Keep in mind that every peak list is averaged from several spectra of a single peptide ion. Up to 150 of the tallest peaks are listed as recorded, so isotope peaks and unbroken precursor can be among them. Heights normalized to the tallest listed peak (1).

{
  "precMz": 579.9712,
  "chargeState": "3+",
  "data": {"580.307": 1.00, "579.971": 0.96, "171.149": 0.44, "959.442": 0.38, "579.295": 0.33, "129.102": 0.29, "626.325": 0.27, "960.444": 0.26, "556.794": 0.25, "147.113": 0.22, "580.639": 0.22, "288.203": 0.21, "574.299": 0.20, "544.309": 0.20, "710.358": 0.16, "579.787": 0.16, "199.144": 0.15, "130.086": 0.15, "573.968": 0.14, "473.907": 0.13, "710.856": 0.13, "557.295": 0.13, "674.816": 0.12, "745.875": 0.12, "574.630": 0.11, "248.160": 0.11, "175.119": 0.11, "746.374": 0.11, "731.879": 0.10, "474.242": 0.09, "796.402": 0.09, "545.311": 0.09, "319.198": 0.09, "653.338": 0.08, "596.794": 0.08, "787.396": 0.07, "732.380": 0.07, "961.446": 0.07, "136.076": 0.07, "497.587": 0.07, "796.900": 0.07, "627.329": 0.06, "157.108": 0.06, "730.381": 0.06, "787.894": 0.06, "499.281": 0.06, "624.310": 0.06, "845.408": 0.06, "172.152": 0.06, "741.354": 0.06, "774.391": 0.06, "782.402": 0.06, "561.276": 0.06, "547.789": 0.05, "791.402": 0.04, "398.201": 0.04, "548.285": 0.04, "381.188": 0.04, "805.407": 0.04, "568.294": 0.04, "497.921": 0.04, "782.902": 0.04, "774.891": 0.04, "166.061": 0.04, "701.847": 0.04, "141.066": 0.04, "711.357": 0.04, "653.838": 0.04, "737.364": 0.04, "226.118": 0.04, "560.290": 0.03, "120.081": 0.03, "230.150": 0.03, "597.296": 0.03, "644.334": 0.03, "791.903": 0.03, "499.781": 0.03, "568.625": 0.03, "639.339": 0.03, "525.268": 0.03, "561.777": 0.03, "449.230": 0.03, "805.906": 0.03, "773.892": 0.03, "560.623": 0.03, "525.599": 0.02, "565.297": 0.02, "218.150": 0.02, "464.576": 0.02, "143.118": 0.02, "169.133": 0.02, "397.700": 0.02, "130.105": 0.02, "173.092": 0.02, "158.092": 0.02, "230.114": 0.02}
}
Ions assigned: 147.113 -> y1 | 248.160 -> y2 | 319.198 -> y3 | 499.281 -> y9²⁺ | 556.794 -> y10²⁺ | 791.402 -> y15²⁺ | 626.325 -> b6 | 741.354 -> b7 | 449.230 -> b8²⁺ | 561.276 -> b10²⁺ | 596.794 -> b11²⁺ | 653.338 -> b12²⁺ | 710.358 -> b13²⁺ | 745.875 -> b14²⁺ | 796.402 -> b15²⁺ | 129.102 -> y1-H2O | 130.086 -> y1-NH3 | 230.150 -> y2-H2O | 547.789 -> y10-H2O²⁺ | 782.402 -> y15-H2O²⁺ | 644.334 -> b12-H2O²⁺ | 701.847 -> b13-NH3²⁺ | 737.364 -> b14-NH3²⁺ | 787.396 -> b15-H2O²⁺ | 573.968 -> parent-H2O³⁺ | 574.299 -> parent-NH3³⁺ | 579.971 -> parent³⁺ | 173.092 -> int AT | 130.105 -> y1-H2O iso1 | 499.781 -> y9²⁺ iso1 | 548.285 -> y10-H2O²⁺ iso1 | 557.295 -> y10²⁺ iso1 | 561.777 -> b10²⁺ iso1 | 574.630 -> parent-NH3³⁺ iso1 | 580.307 -> parent³⁺ iso1 | 580.639 -> parent³⁺ iso2 | 597.296 -> b11²⁺ iso1 | 627.329 -> b6 iso1 | 653.838 -> b12²⁺ iso1 | 710.856 -> b13²⁺ iso1 | 711.357 -> b13²⁺ iso2 | 746.374 -> b14²⁺ iso1 | 782.902 -> y15-H2O²⁺ iso1 | 787.894 -> b15-H2O²⁺ iso1 | 791.903 -> y15²⁺ iso1 | 796.900 -> b15²⁺ iso1
Top candidate: RPVTGN(deam)N(deam)RSHALNATK (confident, 99%)
Molecular formula: C71H120N26O25
Calculated monoisotopic mass: 1736.8918 Da
Bond coverage: 10 of 15
Protein match: Large ribosomal subunit protein bL28 (rpmB, P0A7M2)
Taxon: Escherichia coli

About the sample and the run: This sample is of Escherichia coli origin. The fragmentation method was HCD.